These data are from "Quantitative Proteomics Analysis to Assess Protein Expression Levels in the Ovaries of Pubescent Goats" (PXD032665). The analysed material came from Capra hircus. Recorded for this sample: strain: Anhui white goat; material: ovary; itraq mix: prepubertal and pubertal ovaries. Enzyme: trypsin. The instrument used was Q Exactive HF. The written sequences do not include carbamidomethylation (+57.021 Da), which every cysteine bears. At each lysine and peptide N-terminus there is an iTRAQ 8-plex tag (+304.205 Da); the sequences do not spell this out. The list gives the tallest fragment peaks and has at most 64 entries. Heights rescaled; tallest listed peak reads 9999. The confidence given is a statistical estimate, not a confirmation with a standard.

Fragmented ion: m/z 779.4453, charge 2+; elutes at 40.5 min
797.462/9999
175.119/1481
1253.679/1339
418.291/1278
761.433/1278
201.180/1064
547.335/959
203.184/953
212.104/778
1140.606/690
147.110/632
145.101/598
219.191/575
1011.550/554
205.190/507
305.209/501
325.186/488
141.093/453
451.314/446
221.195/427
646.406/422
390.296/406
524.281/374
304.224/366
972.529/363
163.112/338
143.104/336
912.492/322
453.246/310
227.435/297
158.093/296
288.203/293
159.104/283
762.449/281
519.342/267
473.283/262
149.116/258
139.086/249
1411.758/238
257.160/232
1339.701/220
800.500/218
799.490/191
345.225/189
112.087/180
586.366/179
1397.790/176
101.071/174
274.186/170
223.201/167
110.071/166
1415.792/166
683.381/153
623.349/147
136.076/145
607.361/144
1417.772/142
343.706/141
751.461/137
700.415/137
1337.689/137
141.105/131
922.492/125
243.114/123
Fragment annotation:
175.119: y1
274.186: y2
345.225: y3
473.283: y4
586.366: y5
700.415: y6
797.462: y7
912.492: y8
1011.550: y9
1140.606: y10
418.291: b1
547.335: b2
646.406: b3
761.433: b4
972.529: b6
158.093: y1-NH3
257.160: y2-NH3
683.381: y6-NH3
390.296: a1
519.342: a2
212.104: int PN
325.186: int PNI
453.246: int PNIQ
524.281: int PNIQA
623.349: int PNIQAV
101.071: Imm-Q
112.087: Imm-R-NH3
Possible identities:
* LEVDPNIQAVR (0.99)
PTMs: only the fixed ones | Mass error: -4.4 ppm | Matched intensity: 63% | Precursor neutral mass: 1556.876 Da | Residues the ladder does not order: none